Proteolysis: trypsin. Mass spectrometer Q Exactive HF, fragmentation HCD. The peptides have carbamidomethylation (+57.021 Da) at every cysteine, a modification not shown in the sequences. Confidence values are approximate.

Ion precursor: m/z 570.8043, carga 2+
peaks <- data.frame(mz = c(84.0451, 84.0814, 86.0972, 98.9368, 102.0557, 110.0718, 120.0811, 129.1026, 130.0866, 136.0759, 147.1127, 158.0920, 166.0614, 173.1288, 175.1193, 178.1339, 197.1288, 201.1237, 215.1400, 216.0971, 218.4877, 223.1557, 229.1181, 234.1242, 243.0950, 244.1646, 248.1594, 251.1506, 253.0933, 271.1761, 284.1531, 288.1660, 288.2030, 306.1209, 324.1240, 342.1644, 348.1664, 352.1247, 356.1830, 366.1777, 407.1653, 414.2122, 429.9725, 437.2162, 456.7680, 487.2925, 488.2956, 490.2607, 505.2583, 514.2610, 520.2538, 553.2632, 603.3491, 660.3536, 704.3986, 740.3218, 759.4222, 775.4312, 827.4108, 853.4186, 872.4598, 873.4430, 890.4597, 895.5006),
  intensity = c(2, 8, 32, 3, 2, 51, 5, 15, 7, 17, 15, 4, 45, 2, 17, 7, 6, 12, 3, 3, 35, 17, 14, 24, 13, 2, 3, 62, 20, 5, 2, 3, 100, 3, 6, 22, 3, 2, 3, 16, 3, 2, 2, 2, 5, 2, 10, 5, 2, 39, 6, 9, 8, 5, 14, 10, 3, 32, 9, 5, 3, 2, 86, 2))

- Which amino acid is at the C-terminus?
  Arginine [R].

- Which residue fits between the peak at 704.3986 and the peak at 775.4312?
  Gap: 71.0326 | Match: alanine (A) | Residue mass: 71.0371

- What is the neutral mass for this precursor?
  1139.594 Da [(m/z − 1.00728) × 2].

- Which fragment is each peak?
  y1+ at 175.1193, y2+ at 288.2030, y4+ at 490.2607, y5+ at 603.3491, y6+ at 704.3986, y7+ at 775.4312, y8+ at 890.4597, y9++ at 514.2610, b2+ at 251.1506, b3+ at 366.1777, b4+ at 437.2162, b8+ at 853.4186, y1-NH3+ at 158.0920, y2-NH3+ at 271.1761, y8-H2O+ at 872.4598, y8-NH3+ at 873.4430, y9-H2O++ at 505.2583, b3-H2O+ at 348.1664, b5-H2O+ at 520.2538, a2+ at 223.1557, internal IS-CO at 173.1288, internal TI-H2O at 197.1288, internal IS at 201.1237, internal TI at 215.1400, internal DL at 229.1181, internal HD at 253.0933, imm. L/I at 86.0972, imm. H at 110.0718

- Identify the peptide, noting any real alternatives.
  {"IHDATISDLR": 0.99}